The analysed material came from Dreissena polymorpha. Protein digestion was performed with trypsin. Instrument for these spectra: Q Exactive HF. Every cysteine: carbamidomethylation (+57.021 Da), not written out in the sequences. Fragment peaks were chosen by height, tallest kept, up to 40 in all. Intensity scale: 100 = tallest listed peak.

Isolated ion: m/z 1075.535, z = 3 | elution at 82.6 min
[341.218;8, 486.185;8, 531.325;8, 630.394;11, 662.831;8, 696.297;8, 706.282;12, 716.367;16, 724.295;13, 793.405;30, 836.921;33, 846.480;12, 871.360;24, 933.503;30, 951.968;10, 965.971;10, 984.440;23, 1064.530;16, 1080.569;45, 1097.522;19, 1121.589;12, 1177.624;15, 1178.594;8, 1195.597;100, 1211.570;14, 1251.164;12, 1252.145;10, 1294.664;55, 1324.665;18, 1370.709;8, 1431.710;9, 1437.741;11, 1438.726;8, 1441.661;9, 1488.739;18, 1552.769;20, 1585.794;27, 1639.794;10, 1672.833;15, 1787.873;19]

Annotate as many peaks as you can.
531.33 y5; 630.39 y6; 933.50 y9; 1080.57 y10; 1195.60 y11; 1294.66 y12; 1431.71 y13; 716.37 y13++; 1488.74 y14; 1585.79 y15; 793.41 y15++; 1672.83 y16; 836.92 y16++; 1787.87 y17; 1064.53 y20++; 1177.62 y22++; 1251.16 y23++; 486.19 b5; 724.30 b7; 871.36 b8; 984.44 b9; 1097.52 b10; 1211.57 b11; 1324.67 b12; 662.83 b12++; 1437.74 b13; 1552.77 b14; 1639.79 b15; 965.97 b18++; 706.28 b7-H2O; 696.30 a7; 341.22 internal-LIN

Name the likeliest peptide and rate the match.
SPDGETHFLINLIDSPGHVDFSSEVTAALR
Posterior probability: 99%
Competing matches: n/a

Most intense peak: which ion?
m/z 1195.597 is due to y11, that is, the last 11 residues (DFSSEVTAALR), charge 1+.

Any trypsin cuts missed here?
No, none.

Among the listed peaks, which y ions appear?
y5, y6, y9, y10, y11, y12, y13, y14, y15, y16, y17, y20, y22 and y23.